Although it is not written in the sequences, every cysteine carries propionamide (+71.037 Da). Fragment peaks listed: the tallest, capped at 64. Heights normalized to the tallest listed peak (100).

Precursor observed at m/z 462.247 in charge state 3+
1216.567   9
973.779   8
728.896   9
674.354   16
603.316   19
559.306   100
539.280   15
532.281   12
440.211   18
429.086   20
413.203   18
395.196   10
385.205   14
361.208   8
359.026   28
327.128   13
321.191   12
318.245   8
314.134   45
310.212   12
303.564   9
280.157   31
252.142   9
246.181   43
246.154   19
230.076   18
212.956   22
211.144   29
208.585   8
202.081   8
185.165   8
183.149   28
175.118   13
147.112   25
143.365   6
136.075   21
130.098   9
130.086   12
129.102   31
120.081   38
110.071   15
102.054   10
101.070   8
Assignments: y1-H2O at 129.102; y1-NH3 at 130.086; y1 at 147.112; a2 at 202.081; b2 at 230.076; y2 at 246.181; y5^2+ at 280.157; int PIV at 310.212; int PTD at 314.134; b3 at 327.128; y3 at 361.208; int SSLP at 385.205; int PTDV at 413.203; b4 at 440.211; b5 at 539.280; y5 at 559.306
Top hit: NDPIVSSLPTDVK
Est. probability: 99%
Modifications: none | Formula: C60H101N15O22 | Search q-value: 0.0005 | Organism: Bos taurus | Measured neutral mass: 1383.719 Da | Residues whose order the peaks leave open: N1-D2, S6-L8, P9-T10

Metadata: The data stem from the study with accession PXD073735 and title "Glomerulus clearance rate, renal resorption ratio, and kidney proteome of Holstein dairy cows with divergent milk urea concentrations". This one is from Bos taurus. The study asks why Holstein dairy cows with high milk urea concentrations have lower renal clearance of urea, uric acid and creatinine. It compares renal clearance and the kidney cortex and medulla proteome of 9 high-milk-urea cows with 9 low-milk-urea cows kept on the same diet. Proteolysis was carried out with trypsin. The instrument in this experiment was Q Exactive HF.